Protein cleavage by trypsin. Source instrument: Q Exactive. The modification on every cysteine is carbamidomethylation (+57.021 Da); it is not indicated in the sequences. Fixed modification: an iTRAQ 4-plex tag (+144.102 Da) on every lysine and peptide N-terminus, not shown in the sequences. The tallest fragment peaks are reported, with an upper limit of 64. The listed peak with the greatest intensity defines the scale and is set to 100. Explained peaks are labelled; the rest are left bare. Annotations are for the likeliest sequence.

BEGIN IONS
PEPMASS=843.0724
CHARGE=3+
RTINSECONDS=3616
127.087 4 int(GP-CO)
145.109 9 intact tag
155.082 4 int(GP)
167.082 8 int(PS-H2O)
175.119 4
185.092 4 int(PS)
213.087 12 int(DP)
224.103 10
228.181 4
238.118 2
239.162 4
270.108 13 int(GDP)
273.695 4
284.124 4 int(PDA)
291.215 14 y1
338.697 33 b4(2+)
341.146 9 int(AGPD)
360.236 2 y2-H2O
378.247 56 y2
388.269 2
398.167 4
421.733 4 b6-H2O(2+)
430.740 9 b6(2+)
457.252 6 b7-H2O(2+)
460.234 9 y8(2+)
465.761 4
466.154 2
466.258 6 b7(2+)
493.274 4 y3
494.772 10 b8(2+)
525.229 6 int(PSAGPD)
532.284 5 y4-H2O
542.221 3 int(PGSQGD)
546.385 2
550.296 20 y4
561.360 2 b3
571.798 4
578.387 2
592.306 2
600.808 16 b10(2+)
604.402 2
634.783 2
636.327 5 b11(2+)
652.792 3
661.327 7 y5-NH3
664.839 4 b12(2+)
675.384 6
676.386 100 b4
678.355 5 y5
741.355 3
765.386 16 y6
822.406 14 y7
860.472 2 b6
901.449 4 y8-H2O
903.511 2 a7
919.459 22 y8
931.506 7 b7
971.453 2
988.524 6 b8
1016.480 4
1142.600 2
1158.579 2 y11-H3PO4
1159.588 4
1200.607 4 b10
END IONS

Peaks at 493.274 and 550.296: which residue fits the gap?
Gap of 57.022 observed, consistent with residue mass 57.021 for glycine (G).

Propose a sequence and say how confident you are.
KSGDPSAGPDAGLS[Phospho]PGSQGDSK
Estimated probability: 0.99
Other contenders: n/a

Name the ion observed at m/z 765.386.
m/z 765.386 is labelled y6, which refers to the last 6 residues (SQGDSK), charge 1+.

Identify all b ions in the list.
b3, b4, b6, b7, b8, b10, b11 and b12.

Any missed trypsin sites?
Cleavage was missed after K1, for a total of 1.

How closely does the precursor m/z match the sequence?
Calculation gives m/z 843.0728, hence an error of -0.4 ppm.